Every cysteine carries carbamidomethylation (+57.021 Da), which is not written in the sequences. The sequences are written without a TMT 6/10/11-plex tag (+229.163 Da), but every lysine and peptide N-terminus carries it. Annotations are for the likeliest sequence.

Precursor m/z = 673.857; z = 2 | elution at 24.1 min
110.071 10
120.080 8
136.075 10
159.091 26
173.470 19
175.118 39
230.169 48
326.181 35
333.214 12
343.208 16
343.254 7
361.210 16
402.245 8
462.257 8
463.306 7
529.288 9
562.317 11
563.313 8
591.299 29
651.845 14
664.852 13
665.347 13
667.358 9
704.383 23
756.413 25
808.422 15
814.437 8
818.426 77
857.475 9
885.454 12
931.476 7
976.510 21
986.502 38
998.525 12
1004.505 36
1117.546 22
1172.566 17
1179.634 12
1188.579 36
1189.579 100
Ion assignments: b5 (818.426), whole tag (230.169), y1 (175.118), y8 (986.502), b6 (1004.505), y3-NH3 (326.181), b3 (591.299), imm(W) (159.091), y6 (756.413), b4 (704.383), a6 (976.510), y3 (343.208), b1 (361.210), precursor-NH3++ (665.347), precursor-H2O++ (664.852), a1 (333.214), y7 (885.454), y4 (529.288), b2 (462.257)
Proposed peptide: MTELNWPAR
Assignment confidence: firm
PTMs: only the fixed ones
Molecular formula: C57[13C]4H96N15[15N]O16S
Theoretical neutral mass: 1345.7015 Da
Share of listed intensity explained: 59%
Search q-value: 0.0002
From protein: Trehalose synthase-like protein (CTHT_0019540, G0S338)
Location: 759-767
Organism: Chaetomium thermophilum
Order not fixed by the main ion series: P7-A8

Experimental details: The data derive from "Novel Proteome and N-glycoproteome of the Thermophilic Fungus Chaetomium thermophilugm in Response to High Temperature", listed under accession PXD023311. The biological source of the sample is Thermochaetoides thermophila. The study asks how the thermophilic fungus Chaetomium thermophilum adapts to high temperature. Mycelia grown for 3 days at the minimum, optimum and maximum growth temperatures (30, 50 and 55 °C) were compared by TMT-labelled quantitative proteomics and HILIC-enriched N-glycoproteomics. Conditions of this sample: strain: CGMCC 3.17990; material: mycelium; medium: CCM medium; time: 3 days growth; temperature: 30, 50 and 55 °C mixed in one TMT set; fraction: 14. The peptides result from digestion with trypsin. The measurements used Q Exactive Plus as the mass spectrometer and HCD for fragmentation.